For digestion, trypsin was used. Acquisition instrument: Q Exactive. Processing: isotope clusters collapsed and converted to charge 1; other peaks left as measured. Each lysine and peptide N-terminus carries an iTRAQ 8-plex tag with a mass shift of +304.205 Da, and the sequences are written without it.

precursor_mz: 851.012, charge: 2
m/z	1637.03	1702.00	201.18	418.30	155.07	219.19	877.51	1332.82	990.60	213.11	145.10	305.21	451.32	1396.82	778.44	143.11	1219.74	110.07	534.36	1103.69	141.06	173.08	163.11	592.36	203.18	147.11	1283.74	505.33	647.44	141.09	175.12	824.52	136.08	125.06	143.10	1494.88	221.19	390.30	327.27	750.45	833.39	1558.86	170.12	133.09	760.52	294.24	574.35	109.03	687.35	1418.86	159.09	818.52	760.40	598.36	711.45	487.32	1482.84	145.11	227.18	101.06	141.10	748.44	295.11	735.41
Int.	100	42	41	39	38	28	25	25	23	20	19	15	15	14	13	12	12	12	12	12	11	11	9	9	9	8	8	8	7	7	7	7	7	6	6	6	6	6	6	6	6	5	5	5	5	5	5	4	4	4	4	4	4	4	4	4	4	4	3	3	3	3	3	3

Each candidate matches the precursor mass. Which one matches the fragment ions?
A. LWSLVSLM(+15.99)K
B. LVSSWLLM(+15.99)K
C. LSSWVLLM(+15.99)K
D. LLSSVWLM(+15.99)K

(C)

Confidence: 99%
Ions assigned:
ion	m/z
imm(W)	159.09
whole tag	305.21
a_1	390.30
b_1	418.30
y_1	451.32
b_2-18	487.32
b_2	505.33
y_2-64	534.36
b_3-18	574.35
b_3	592.36
y_2	598.36
y_3-64	647.44
y_3	711.45
a_4	750.45
b_4	778.44
y_4	824.52
b_5	877.51
b_6	990.60
b_7	1103.69
y_8-64	1219.74
y_8	1283.74